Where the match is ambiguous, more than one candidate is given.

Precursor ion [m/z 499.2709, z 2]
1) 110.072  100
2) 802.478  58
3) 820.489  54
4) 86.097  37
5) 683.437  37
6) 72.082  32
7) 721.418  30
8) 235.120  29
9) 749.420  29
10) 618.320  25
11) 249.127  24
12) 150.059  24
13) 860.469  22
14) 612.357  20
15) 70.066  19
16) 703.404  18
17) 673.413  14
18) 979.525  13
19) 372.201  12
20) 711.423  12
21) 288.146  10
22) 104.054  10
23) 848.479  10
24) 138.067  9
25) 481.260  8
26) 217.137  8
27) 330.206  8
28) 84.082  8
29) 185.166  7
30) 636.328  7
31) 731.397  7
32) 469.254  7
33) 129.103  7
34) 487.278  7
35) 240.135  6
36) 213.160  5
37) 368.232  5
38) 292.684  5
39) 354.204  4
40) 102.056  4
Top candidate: HPAAKMIVM
P(correct): 99%
Alternative assignments: none in contention
Mods: none; Intensity explained: 70%; Backbone bonds with an ion: 5 of 8; Source protein: T-complex protein 1 subunit theta (CCT8, P50990); Protein's organism: Homo sapiens; Precursor neutral mass: 996.527 Da; Order not shown by the fragments: A3-M6
Annotation: {"y1": 150.059, "y2": 249.127, "y8": 860.469, "b2": 235.120, "b6": 636.328, "b7": 749.420, "b8": 848.479, "b3-H2O": 288.146, "b5-H2O": 487.278, "b6-H2O": 618.320, "b7-H2O": 731.397, "a7": 721.418, "a8": 820.489, "int IV-CO": 185.166, "int IV": 213.160, "int PAA": 240.135, "int PAAK": 368.232, "int PAAKMI": 612.357, "imm. P": 70.066, "imm. V": 72.082, "imm. K-NH3": 84.082, "imm. L/I": 86.097, "imm. M": 104.054, "imm. H": 110.072}

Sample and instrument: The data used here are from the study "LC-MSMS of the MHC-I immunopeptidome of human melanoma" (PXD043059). Origin (species): Homo sapiens. Which protease was used? None; the peptides were measured undigested. The spectra were recorded on orbitrap.